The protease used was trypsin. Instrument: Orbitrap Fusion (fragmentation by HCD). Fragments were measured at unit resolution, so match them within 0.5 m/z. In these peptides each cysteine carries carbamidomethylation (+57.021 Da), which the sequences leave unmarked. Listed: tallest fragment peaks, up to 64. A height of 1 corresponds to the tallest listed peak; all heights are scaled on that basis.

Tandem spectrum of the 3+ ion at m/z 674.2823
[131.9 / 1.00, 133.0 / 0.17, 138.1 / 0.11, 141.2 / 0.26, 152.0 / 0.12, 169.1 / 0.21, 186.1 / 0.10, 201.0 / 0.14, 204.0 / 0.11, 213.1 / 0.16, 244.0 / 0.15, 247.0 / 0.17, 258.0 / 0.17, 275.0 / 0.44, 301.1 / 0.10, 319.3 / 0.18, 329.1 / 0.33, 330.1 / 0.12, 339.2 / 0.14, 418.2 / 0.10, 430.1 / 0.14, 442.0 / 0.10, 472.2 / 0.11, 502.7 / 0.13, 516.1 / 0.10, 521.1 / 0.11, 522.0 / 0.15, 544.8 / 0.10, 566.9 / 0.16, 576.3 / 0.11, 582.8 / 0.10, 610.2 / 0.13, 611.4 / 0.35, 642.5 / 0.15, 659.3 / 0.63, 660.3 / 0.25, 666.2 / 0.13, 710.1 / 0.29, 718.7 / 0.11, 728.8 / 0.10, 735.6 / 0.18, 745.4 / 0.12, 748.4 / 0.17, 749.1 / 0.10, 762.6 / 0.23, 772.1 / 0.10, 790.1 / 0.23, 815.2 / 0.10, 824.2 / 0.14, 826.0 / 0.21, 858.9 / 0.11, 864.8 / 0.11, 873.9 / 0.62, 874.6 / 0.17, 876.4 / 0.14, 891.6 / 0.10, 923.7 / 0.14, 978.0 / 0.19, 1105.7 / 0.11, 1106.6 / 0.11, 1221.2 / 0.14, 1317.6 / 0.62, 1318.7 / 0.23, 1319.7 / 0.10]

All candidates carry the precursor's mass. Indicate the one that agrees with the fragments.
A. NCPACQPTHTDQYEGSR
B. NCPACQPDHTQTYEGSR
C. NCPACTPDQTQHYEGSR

Choose C, NCPACTPDQTQHYEGSR.

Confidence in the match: near certain
Peak identities: 131.9 is y2 2+ | 659.3 is y11 2+ | 1317.6 is y11 | 873.9 is y15 2+ | 275.0 is b2 | 611.4 is y5 | 710.1 is y12 2+ | 1318.7 is y11 isotope | 790.1 is y13 2+ | 319.3 is y3 | 258.0 is b2-NH3 | 748.4 is y6 | 876.4 is y7 | 301.1 is y3-H2O